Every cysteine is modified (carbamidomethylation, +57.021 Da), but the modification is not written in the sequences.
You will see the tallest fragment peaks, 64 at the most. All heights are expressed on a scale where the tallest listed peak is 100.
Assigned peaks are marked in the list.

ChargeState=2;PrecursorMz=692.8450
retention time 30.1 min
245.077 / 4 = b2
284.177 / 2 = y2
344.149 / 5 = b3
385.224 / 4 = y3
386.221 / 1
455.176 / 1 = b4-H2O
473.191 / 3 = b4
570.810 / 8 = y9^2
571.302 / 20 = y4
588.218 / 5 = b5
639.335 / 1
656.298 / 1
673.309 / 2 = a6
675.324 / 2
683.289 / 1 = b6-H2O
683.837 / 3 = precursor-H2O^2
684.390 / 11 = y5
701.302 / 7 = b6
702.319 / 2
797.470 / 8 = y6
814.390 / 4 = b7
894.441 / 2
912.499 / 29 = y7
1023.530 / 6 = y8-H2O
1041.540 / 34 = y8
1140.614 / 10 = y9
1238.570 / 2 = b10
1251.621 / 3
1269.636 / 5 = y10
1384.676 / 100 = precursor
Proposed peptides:
1) DEVEDLLWTHK 99%
Modified residues: none | Elemental formula: C62H93N15O21 | Precursor error: +6.1 ppm | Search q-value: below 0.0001

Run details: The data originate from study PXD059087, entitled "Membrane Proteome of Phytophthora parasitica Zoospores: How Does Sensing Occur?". Sample: Phytophthora nicotianae. Recorded for this sample: material: zoospore flagella membrane fraction; time: zoospore stage; medium: V8 liquid medium, then 2% water agar for 7 days, zoospores released in water; extract: membrane-enriched (Mem-PER), SDS-PAGE gel band in-gel tryptic digest. Peptides were produced with trypsin as the protease. The mass spectrometer used for acquisition was timsTOF Pro.